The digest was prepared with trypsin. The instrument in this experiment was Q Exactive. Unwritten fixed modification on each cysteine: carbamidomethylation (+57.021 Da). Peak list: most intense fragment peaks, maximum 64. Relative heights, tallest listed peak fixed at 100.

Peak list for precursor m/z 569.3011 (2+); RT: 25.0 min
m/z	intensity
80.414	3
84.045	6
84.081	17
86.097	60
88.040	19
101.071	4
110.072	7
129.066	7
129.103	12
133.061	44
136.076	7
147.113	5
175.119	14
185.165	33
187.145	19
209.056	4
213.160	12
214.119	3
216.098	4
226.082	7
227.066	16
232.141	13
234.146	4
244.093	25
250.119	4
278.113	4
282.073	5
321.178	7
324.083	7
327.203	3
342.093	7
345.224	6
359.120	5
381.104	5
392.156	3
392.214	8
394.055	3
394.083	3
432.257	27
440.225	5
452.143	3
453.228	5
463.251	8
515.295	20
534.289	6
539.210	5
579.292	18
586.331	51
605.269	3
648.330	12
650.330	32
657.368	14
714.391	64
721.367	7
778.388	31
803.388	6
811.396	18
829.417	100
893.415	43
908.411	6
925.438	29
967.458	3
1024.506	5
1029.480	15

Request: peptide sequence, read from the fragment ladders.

With a charge of 2+, the precursor at m/z 569.3011 amounts to 1136.588 Da as a neutral molecule.

Reading the y ions from the C-terminus, with water plus a proton (19.018) as the start:
y1 147.113: +128.095 = K
y2 234.146: +87.033 = S
y3 321.178: +87.032 = S
y4 392.214: +71.036 = A
y5 463.251: +71.037 = A
y6 534.289: +71.038 = A
y7 648.330: +114.041 = N
y8 811.396: +163.066 = Y
y9 925.438: +114.042 = N
y10 1024.506: +99.068 = V
Intact peptide (MH+) less the final y ion: 113.09 = L/I

Stepping through the b ions from the N-terminus, beginning from a proton (1.007):
b2 213.160: +212.153 = a mass that would fit L/I + V
b3 327.203: +114.043 = N

The peptide comes out as IVNYNAAASSK, calculated mass 1136.583 Da. These steps cannot tell L from I.

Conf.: 0.99
Peaks accounted for: imm. K-NH3 = 84.081 | imm. L/I = 86.097 | y1-H2O+ = 129.103 | imm. Y = 136.076 | y1+ = 147.113 | a2+ = 185.165 | b2+ = 213.160 | int AAA = 214.119 | y2+ = 234.146 | y3+ = 321.178 | b3+ = 327.203 | int NYN = 392.156 | y4+ = 392.214 | y5+ = 463.251 | y6+ = 534.289 | y7+ = 648.330 | y8+ = 811.396 | y9-NH3+ = 908.411 | y9+ = 925.438 | y10+ = 1024.506
Looks chimeric with: DQDGAAM[Oxidation]SLGR [z=2] - y1+ = 175.119 | y2+ = 232.141 | b2+ = 244.093 | y3+ = 345.224 | b3+ = 359.120 | y4+ = 432.257 | y5+ = 579.292 | y6+ = 650.330 | y7+ = 721.367 | y8+ = 778.388 | y9+ = 893.415